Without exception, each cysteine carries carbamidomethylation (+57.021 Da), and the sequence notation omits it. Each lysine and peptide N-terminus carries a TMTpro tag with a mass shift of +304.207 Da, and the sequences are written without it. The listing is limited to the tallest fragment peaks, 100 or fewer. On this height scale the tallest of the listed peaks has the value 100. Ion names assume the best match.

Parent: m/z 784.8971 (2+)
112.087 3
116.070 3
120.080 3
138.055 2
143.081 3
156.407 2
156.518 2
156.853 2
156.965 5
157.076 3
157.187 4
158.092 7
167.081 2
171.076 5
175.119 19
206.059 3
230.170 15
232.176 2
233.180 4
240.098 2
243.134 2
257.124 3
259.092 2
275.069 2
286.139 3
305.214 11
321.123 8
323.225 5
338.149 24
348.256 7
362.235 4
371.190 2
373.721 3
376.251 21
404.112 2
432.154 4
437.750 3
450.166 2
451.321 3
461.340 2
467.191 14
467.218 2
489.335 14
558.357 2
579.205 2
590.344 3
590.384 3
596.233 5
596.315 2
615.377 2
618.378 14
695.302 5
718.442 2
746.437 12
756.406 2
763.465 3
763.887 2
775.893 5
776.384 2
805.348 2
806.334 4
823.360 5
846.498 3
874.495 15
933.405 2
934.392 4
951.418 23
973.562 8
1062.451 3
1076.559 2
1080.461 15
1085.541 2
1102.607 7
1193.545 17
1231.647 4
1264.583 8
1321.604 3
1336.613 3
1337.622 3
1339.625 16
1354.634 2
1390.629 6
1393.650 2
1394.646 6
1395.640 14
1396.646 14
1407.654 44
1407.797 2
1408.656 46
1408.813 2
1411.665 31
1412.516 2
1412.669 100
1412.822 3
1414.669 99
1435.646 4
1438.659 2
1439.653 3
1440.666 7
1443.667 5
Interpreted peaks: y(1) +R = 175.119 | y(2) +M(diox) = 338.149 | y(3) +E = 467.191 | y(4) +E = 596.233 | y(5) +V = 695.302 | y(6) +Q = 823.360 | y(7) +Q = 951.418 | y(8) +E = 1080.461 | y(9) +L = 1193.545 | b(1) +A = 376.251 | b(2) +L = 489.335 | b(3) +E = 618.378 | b(4) +Q = 746.437 | b(5) +Q = 874.495 | b(6) +V = 973.562 | b(7) +E = 1102.607 | b(8) +E = 1231.647 | y(1)-NH3 = 158.092 | y(2)-NH3 = 321.123 | y(3)-NH3 = 450.166 | y(4)-NH3 = 579.205 | y(6)-H2O = 805.348 | y(6)-NH3 = 806.334 | y(7)-H2O = 933.405 | y(7)-NH3 = 934.392 | y(8)-H2O = 1062.451 | a(1) = 348.256 | a(2) = 461.340 | a(3) = 590.384 | a(4) = 718.442 | a(5) = 846.498 | precursor-H2O 2+ = 775.893 | precursor-NH3 2+ = 776.384 | int LEQ = 371.190 | imm R-NH3 = 112.087 | intact tag = 305.214
Call: ALEQQVEEM(diox)R (confidence 90%)
Modified residues: dioxidation on M9
Elemental formula: C58[13C]7H110N16[15N]2O24S
Matched intensity: 35%
Backbone bonds with an ion: 9 of 9
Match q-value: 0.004
From protein: Myosin-10 (MYH10, P35580)
Protein's organism: Homo sapiens
Residues the ladder does not order: none

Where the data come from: The sample was taken from Homo sapiens. The enzyme used for digestion was trypsin. The instrument in this experiment was Orbitrap Exploris 480; ions were fragmented by HCD.